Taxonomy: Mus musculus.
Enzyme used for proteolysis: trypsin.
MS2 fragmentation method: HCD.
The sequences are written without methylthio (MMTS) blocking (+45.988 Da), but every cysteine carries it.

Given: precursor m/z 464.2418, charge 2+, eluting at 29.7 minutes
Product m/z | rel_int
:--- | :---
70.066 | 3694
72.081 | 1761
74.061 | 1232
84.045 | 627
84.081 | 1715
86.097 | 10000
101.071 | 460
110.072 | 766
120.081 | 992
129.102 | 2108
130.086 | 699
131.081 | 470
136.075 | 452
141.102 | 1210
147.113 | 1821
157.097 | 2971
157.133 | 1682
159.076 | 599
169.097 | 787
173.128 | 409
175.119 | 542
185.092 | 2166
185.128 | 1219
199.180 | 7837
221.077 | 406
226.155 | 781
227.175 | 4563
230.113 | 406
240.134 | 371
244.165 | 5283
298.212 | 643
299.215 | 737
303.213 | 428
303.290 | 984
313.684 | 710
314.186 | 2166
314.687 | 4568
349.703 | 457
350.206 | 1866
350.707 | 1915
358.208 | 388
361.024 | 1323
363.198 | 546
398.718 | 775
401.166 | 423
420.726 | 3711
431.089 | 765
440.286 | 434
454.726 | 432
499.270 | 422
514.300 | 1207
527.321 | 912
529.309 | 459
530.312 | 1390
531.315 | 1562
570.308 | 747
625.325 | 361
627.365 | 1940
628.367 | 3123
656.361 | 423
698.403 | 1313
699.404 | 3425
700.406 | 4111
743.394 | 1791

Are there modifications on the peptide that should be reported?
Nope.

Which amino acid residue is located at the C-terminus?
It is lysine (K).

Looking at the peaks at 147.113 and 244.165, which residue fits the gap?
Gap: 97.052 | Match: proline (P) | Residue mass: 97.053

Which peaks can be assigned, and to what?
y1 at 147.113, y2 at 244.165, y4 at 440.286, y5 at 527.321, y6 at 656.361, y7 at 743.394, y8++ at 420.726, b2 at 185.092, b4 at 401.166, y1-H2O at 129.102, y1-NH3 at 130.086, y2-H2O at 226.155, y7-H2O++ at 363.198, a2 at 157.097, imm. P at 70.066, imm. V at 72.081, imm. E-H2O at 84.045, imm. K-NH3 at 84.081

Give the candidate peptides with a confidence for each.
1. SPSESPVPK (prob. 99%)

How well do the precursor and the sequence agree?
Since the calculated m/z is 464.2427, the error works out to -2.0 ppm.

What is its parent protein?
Cell division control protein 6 homolog (Cdc6, O89033), residues 421 to 429.